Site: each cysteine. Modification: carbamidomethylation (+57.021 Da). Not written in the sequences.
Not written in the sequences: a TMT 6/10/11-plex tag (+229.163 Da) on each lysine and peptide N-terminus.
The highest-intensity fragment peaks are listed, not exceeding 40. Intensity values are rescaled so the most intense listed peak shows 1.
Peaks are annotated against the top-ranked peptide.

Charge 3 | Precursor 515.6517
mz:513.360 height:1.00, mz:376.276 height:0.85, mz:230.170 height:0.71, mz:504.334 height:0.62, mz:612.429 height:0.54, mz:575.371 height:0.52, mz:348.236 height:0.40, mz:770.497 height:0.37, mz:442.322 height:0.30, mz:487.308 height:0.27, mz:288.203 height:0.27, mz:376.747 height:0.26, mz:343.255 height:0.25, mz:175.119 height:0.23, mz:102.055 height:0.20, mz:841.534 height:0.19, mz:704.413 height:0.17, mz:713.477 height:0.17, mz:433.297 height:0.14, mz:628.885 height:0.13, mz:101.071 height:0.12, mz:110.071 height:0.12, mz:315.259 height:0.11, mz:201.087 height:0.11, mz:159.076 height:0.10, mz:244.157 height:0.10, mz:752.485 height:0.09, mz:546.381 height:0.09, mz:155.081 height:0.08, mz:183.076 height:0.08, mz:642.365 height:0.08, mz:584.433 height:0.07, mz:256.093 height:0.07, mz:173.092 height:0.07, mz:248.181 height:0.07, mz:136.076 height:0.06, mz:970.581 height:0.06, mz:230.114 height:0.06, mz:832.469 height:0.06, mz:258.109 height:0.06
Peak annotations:
m/z 376.28: y1 +K
m/z 504.33: y2 +Q
m/z 575.37: y3 +A
m/z 704.41: y4 +E
m/z 832.47: y6 +GA
m/z 343.26: b1 +I
m/z 442.32: b2 +V
m/z 513.36: b3 +A
m/z 612.43: b4 +V
m/z 713.48: b5 +T
m/z 770.50: b6 +G
m/z 841.53: b7 +A
m/z 970.58: b8 +E
m/z 487.31: y2-NH3
m/z 244.16: y2-NH3 2+
m/z 752.49: b6-H2O
m/z 315.26: a1
m/z 584.43: a4
m/z 159.08: internal TG
m/z 173.09: internal AE-CO
m/z 183.08: internal AE-H2O
m/z 201.09: internal AE
m/z 230.11: internal TGA
m/z 258.11: internal GAE
m/z 101.07: imm Q
m/z 102.06: imm E
m/z 230.17: cleaved tag
Top candidate: IVAVTGAEAQK - 0.99
Backbone bonds with an ion: 10 of 10 | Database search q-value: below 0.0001 | Source protein: Alanine--tRNA ligase, cytoplasmic (Aars1, P50475) | Residues the ladder does not order: none

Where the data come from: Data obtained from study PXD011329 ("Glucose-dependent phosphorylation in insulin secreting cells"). The material is from Rattus norvegicus. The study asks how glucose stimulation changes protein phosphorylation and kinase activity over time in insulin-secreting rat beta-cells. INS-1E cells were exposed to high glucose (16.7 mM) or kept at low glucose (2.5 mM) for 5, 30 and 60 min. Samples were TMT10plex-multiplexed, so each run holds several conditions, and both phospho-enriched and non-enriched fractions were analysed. Digestion of the proteins employed trypsin. MS/MS acquired on LTQ Orbitrap Elite.